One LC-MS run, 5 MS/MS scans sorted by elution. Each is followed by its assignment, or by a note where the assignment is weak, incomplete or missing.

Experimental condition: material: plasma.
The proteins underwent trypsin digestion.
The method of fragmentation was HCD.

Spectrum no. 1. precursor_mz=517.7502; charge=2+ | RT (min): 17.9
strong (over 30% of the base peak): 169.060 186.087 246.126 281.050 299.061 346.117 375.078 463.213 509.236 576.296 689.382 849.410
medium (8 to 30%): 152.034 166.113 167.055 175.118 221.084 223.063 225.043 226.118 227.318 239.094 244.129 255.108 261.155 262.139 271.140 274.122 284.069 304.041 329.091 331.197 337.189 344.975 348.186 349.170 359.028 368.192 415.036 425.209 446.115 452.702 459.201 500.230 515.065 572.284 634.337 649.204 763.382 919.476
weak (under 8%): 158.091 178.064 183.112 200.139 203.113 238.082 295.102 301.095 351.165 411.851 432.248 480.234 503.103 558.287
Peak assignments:
261.155	y2 +NK
348.186	y3 +S
463.213	y4 +N[Deamidated]
576.296	y5 +I
689.382	y6 +I
849.410	y7 +C[Carbamidomethyl]
425.209	y7^2
186.087	b2 +GQ
346.117	b3 +C[Carbamidomethyl]
459.201	b4 +I
572.284	b5 +I
244.129	y2-NH3
558.287	y5-H2O
480.234	y8-H2O^2
169.060	b2-NH3
329.091	b3-NH3
158.091	a2
509.236	prec-NH3^2
246.126	int. C[Carbamidomethyl]I-CO
274.122	int. C[Carbamidomethyl]I
Best match: GQC[Carbamidomethyl]IIN[Deamidated]SNK
Assignment confidence: moderate
Other contenders: GQC[Carbamidomethyl]IINSN[Deamidated]K - very weak
The doubt is over which residue is modified.
Neutral mass: 1033.486 Da

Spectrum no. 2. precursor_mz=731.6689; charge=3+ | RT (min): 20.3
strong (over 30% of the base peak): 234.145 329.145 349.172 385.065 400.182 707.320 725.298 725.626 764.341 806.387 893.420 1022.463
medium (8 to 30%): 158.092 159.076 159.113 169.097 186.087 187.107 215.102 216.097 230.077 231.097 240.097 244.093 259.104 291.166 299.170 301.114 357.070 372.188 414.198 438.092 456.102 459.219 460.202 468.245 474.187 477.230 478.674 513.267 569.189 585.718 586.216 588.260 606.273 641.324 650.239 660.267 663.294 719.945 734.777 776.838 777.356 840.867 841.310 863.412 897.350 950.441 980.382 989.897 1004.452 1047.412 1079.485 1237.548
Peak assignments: -
Best match: no reliable match
Neutral mass: 2191.985 Da

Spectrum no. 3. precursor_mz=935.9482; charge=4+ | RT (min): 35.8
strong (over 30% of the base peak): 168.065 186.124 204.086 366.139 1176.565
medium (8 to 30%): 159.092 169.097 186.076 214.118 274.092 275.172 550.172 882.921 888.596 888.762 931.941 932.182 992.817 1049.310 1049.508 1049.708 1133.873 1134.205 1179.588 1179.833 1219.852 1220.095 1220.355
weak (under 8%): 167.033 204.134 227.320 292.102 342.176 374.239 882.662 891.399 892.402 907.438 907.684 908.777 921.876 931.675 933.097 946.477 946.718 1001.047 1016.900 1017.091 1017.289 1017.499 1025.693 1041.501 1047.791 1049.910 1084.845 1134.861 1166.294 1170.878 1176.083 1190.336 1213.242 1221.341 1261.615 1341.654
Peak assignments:
204.134	y2 +GK
275.172	y3 +A
374.239	y4 +V
1041.501	y19^2
1084.845	y29^3
1133.873	y30^3 +F
1176.565	y31^3 +Q
907.438	y32^4 +V
214.118	b2 +NV
342.176	b3 +Q
186.124	a2
907.684	y32^4 M+1
1134.205	y30^3 M+1
Best match: NVQFNYPH[Carbamidomethyl]TSVTDVTQNNFHNYFGGSEIVVAGK
Assignment confidence: very weak
Neutral mass: 3739.764 Da

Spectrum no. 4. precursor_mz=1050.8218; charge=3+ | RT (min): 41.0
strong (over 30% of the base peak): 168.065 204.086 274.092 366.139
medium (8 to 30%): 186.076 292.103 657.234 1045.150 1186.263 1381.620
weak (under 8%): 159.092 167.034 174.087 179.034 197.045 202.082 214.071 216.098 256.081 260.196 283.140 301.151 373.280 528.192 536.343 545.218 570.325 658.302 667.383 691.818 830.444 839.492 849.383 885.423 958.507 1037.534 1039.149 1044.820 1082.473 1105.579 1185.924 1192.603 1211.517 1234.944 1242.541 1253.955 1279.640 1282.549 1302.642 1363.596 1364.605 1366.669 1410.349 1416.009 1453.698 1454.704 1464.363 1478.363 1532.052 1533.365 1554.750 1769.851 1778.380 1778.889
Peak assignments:
260.196	y2 +LK
373.280	y3 +L
536.343	y4 +Y
667.383	y5 +M
830.444	y6 +Y
958.507	y7 +Q
1105.579	y8 +F
1192.603	y9 +S
1279.640	y10 +S
1366.669	y11 +S
1453.698	y12 +S
1554.750	y13 +T
1769.851	y15 +SQ
885.423	y15^2
202.082	b2 +NS
301.151	b3 +V
545.218	b5 +DE
658.302	b6 +L
1082.473	b10
1211.517	b11 +E
1282.549	b12 +A
1381.620	b13 +V
283.140	b3-H2O
528.192	b5-NH3
1363.596	b13-H2O
1364.605	b13-NH3
174.087	a2
1044.820	prec-H2O^3
1045.150	prec-NH3^3
1454.704	y12 M+1
Best match: NSVDELNNN[Ammonia-loss]VEAVSQTSSSSFQYMYLLK
Assignment confidence: very weak
Other contenders: NSVDELN[Ammonia-loss]NNVEAVSQTSSSSFQYMYLLK - very weak; NSVDELNN[Ammonia-loss]NVEAVSQTSSSSFQYMYLLK - very weak
The doubt is over which residue is modified.
Neutral mass: 3149.444 Da

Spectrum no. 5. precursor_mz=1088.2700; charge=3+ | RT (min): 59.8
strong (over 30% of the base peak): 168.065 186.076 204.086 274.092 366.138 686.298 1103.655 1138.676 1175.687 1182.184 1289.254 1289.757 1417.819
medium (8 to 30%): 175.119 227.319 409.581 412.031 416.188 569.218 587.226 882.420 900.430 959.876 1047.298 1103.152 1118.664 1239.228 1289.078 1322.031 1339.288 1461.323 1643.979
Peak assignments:
175.119	y1 +R
1175.687	y10
1417.819	y12 +EI
1643.979	y14 +LL
1103.152	y19^2
1138.676	y20^2 +A
1182.184	y21^2 +S
1289.254	y23^2 +TL
587.226	b6
686.298	b7 +V
900.430	b9 +TL
569.218	b6-H2O
882.420	b9-H2O
1103.655	y19^2 M+1
1289.757	y23^2 M+1
Best match: GGVEDEVTLSAYITIALLEIPLTVTH[Carbamidomethyl]PVVR
Assignment confidence: very weak
Neutral mass: 3261.788 Da